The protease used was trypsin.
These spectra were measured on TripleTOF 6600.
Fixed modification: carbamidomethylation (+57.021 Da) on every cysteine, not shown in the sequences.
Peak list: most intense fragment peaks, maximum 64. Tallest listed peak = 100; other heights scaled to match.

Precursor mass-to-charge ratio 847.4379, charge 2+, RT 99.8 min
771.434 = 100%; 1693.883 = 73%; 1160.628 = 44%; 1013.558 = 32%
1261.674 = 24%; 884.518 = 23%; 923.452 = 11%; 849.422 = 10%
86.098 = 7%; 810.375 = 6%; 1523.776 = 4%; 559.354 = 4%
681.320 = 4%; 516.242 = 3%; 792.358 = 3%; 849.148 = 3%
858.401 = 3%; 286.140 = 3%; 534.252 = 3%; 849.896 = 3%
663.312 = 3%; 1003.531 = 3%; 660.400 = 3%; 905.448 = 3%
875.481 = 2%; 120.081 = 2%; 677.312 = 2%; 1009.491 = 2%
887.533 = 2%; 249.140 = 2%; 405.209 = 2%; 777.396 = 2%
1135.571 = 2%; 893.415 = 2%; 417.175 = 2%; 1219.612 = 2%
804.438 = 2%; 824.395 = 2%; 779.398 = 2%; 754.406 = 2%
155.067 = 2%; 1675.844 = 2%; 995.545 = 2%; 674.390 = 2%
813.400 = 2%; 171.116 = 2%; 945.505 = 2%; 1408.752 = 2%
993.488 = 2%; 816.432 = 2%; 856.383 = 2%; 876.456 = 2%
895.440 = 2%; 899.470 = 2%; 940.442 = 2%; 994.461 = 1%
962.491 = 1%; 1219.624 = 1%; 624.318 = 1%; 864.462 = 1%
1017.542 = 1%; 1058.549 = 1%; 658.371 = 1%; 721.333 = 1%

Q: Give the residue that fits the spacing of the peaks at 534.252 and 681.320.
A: The spacing comes out at 147.068. That corresponds to phenylalanine (F), residue mass 147.068.

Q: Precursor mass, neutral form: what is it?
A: Neutral mass = 2 × (m/z − 1.00728) = 1692.861 Da.

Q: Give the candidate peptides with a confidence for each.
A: VADFTFELPDSLIAR
Probability: 99%

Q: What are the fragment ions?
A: y7 771.43; p 1693.88; y10 1160.63; y9 1013.56; y11 1261.67; y8 884.52; b8 923.45; imm. L/I 86.10; b7 810.38; y13 1523.78; y5 559.35; b6 681.32; b5-H2O 516.24; b7-H2O 792.36; b3 286.14; b5 534.25; b6-H2O 663.31; b8-H2O 905.45; imm. F 120.08; y7-NH3 754.41; y9-H2O 995.55; y6 674.39; b2 171.12; y12 1408.75

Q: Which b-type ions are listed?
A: b2, b3, b5, b6, b7 and b8.

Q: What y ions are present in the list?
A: y5, y6, y7, y8, y9, y10, y11, y12 and y13.

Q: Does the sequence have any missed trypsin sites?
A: None were missed.

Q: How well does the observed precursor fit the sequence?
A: The m/z should be 847.4434 in theory, so the error is -6.5 ppm.